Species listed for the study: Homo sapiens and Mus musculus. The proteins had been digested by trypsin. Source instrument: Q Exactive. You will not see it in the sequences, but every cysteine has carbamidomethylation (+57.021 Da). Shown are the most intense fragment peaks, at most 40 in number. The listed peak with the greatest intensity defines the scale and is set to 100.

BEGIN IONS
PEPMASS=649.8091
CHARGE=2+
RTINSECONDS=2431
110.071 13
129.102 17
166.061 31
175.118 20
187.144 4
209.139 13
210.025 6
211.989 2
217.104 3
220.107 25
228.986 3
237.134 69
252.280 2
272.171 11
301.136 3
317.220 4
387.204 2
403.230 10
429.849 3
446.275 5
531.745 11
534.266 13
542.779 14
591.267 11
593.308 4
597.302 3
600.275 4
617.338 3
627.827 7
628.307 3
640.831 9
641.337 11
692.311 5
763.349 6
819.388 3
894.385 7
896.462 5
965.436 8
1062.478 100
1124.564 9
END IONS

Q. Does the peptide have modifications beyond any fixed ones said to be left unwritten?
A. No, none to report.

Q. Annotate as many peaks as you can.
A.
  175.118 y1
  591.267 y6
  692.311 y7
  763.349 y8
  894.385 y9
  965.436 y10
  1062.478 y11
  531.745 y11 2+
  600.275 y12 2+
  237.134 b2
  209.139 a2
  110.071 imm H

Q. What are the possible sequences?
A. VHPAMATAAGGCR, confident, 99%